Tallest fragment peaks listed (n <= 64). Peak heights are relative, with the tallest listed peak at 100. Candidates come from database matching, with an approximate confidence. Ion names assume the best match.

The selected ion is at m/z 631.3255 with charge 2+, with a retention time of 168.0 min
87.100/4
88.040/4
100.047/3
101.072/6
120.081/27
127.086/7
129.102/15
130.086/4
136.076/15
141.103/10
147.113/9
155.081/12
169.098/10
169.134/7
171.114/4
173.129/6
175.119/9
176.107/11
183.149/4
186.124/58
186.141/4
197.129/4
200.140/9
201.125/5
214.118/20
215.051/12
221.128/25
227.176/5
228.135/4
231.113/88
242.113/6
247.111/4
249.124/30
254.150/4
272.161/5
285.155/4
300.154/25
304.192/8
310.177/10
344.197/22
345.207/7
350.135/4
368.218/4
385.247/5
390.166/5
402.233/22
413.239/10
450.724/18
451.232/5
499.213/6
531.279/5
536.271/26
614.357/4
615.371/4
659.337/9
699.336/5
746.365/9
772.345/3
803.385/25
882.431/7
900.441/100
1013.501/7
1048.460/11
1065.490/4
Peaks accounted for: y1 +K at 147.113 | y3 +PT at 345.207 | y4 +G at 402.233 | y5 +E at 531.279 | y7 +GA at 659.337 | y8 +S at 746.365 | y9 +G at 803.385 | y10 +P at 900.441 | y10^2+ at 450.724 | b2 +FT at 249.124 | y1-H2O at 129.102 | y1-NH3 at 130.086 | y10-H2O at 882.431 | b2-H2O at 231.113 | b3-H2O at 344.197 | a2 at 221.128 | internal PG-CO at 127.086 | internal PG at 155.081 | internal PGS at 242.113 | internal PGSGAE at 499.213 | immonium F at 120.081
Peptide: FTLPGSGAEGPTK (almost certain, 99%)
Mods: none; Molecular formula: C56H88N14O19; Calculated mass: 1260.6350 Da; Intensity explained: 55%; Bond coverage: 9 of 12; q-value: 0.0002; From protein: Protein rogdi homolog (ROGDI, U3BVX9); Residues: 45-57; Species: Callithrix jacchus; Precursor neutral mass: 1260.636 Da; Stretches of unproven order: F1-T2, G7-A8, P11-T12
Likely co-fragmented peptide: NVADYYPEYK (2+), giving b2 at 214.118 | b3 at 285.155 | y2 at 310.177 | y4 at 536.271 | y5 at 699.336 | y8 at 1048.460

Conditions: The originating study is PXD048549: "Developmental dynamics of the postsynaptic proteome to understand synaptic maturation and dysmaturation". The study's record names Callithrix jacchus and Mus musculus. Sample conditions: health: normal; time: adult; extract: postsynaptic density fraction. The digesting enzyme was trypsin. Data were collected with HCD fragmentation on Q Exactive HF-X.